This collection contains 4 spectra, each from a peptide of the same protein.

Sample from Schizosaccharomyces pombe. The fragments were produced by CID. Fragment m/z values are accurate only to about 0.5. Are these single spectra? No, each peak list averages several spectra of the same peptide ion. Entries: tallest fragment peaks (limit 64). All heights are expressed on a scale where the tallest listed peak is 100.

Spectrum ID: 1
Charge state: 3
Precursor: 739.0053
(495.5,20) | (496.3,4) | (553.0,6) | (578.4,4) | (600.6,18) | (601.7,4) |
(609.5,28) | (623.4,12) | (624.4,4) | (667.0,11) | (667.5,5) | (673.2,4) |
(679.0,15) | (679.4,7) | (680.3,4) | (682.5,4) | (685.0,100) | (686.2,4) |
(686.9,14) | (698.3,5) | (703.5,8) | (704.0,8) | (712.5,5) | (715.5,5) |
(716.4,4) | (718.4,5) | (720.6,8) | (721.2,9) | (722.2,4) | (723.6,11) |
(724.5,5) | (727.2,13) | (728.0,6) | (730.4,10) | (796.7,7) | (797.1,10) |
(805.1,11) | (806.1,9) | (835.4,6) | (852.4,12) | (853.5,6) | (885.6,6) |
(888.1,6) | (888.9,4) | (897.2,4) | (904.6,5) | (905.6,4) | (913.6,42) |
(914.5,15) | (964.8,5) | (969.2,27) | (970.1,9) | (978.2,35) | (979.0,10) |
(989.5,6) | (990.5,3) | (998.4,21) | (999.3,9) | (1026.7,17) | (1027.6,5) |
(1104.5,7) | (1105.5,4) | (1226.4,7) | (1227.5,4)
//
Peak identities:
685.0 → y17(3+)
913.6 → y15(2+)
978.2 → y16(2+)
609.5 → y10(2+) or y15(3+)
998.4 → b8
495.5 → y8(2+)
1026.7 → y17(2+)
852.4 → y7
623.4 → y5
667.0 → y11(2+)
723.6 → y12(2+)
805.1 → y13(2+)
730.4 → b12-18(2+)
797.1 → b13(2+)
999.3 → b8 isotope
1226.4 → b10
1104.5 → y9
989.5 → y8
835.4 → y7-17
553.0 → y9(2+)
682.5 → b11(2+)
624.4 → y5 isotope
1227.5 → b10 isotope
1105.5 → y9 isotope
990.5 → y8 isotope
Call: YPEGC(cam)YLDIDHNDLSYIK
Reliability: high

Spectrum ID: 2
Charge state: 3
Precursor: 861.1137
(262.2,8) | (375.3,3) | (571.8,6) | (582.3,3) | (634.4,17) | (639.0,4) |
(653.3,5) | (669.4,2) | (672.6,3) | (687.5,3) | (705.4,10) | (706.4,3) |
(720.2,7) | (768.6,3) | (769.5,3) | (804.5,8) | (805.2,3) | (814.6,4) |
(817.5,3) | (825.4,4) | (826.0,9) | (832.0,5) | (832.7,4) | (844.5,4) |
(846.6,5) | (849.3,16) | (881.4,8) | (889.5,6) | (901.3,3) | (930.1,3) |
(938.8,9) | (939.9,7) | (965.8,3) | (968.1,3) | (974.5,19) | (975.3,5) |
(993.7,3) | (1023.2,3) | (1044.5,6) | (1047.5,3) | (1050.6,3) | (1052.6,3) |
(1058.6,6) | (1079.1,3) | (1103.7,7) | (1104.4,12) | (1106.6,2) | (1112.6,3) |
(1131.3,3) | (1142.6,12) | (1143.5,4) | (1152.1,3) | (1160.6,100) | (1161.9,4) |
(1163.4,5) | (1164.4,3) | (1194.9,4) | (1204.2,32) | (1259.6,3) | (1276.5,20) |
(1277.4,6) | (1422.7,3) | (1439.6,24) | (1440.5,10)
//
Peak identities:
1160.6 → b21(2+) or y21(2+)
1204.2 → b22(2+)
1439.6 → b12
1276.5 → b11
974.5 → y9
634.4 → y5
1142.6 → y11
1104.4 → b20(2+)
1440.5 → b12 isotope
705.4 → y6
938.8 → b17(2+)
804.5 → y7 or b14(2+)
262.2 → y2
1103.7 → y20(2+)
571.8 → y11(2+)
889.5 → b16(2+)
1277.4 → b11 isotope
1163.4 → b10
653.3 → y12(2+)
844.5 → y8-17
1143.5 → y11 isotope
639.0 → b11(2+)
706.4 → y6 isotope
1164.4 → b10 isotope
375.3 → y3
1050.6 → b9
Call: YVISQC(cam)NNALLYPALGVAC(cam)VLSR
Reliability: high

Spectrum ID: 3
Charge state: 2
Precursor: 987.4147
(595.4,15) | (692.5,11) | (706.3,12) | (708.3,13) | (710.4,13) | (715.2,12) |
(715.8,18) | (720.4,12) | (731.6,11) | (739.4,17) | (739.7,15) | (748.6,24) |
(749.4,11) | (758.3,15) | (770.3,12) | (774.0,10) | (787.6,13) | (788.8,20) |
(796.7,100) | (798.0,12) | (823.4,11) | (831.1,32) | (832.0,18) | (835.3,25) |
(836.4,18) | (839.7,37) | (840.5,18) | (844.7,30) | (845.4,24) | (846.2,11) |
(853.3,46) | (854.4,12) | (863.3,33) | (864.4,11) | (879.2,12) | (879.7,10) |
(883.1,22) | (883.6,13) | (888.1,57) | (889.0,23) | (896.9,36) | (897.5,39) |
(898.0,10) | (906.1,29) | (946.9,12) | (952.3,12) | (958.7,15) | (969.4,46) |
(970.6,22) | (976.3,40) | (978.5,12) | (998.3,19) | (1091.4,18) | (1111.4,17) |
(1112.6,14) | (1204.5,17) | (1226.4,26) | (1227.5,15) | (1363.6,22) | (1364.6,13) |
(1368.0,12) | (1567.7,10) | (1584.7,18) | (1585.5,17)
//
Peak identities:
796.7 → b13(2+)
853.3 → b14(2+)
976.3 → y8
896.9 → b15(2+) or y15-18(2+)
863.3 → y7
906.1 → y15(2+)
1226.4 → b10
1363.6 → b11
998.3 → b8
1584.7 → y13
1091.4 → y9
1111.4 → b9
1585.5 → y13 isotope
1204.5 → y10
1227.5 → b10 isotope
1112.6 → b9 isotope
1364.6 → b11 isotope
978.5 → p-18(2+)
770.3 → b6
864.4 → y7 isotope
Call: YPEGC(cam)YLDIDHNDLSY
Reliability: high

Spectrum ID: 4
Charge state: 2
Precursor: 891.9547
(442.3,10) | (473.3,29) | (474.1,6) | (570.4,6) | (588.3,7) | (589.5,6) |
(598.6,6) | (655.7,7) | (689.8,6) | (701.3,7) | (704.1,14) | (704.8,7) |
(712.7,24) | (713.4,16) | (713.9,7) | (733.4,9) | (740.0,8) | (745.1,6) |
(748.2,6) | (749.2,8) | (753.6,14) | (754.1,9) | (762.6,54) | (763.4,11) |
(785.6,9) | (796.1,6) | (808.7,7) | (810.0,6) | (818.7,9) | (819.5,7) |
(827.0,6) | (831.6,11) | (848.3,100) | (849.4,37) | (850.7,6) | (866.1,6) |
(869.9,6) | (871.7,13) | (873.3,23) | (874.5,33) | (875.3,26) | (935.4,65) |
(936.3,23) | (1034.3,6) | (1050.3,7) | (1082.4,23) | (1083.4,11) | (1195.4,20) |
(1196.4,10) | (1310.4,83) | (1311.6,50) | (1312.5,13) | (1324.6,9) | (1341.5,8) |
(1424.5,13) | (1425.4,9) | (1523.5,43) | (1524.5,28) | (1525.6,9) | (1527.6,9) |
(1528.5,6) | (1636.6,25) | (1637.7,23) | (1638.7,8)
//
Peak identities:
848.3 → y7 or b7
1310.4 → b11
935.4 → y8
762.6 → b13(2+)
1311.6 → b11 isotope
1523.5 → b13
473.3 → y4
1524.5 → b13 isotope
1636.6 → b14
712.7 → b12(2+)
1082.4 → b9
936.3 → y8 isotope
1637.7 → b14 isotope
1195.4 → b10
1424.5 → b12
1083.4 → b9 isotope
1196.4 → b10 isotope
442.3 → b4
733.4 → b6
1324.6 → y11-17
1527.6 → y13
1425.4 → b12 isotope
1341.5 → y11
701.3 → y6
588.3 → y5
655.7 → b11(2+)
1050.3 → y9
474.1 → y4 isotope
1528.5 → y13 isotope
Call: VRGEQYDSFLDNVIK
Reliability: high

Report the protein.
NAD-dependent malic enzyme (mae2, P40375).

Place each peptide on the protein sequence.
YPEGCYLDIDHNDLSY (120-135), YPEGCYLDIDHNDLSYIK (120-137), VRGEQYDSFLDNVIK (220-234), YVISQCNNALLYPALGVACVLSR (457-479).

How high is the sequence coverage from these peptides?
Coverage by residue: 56 of 565 (10%).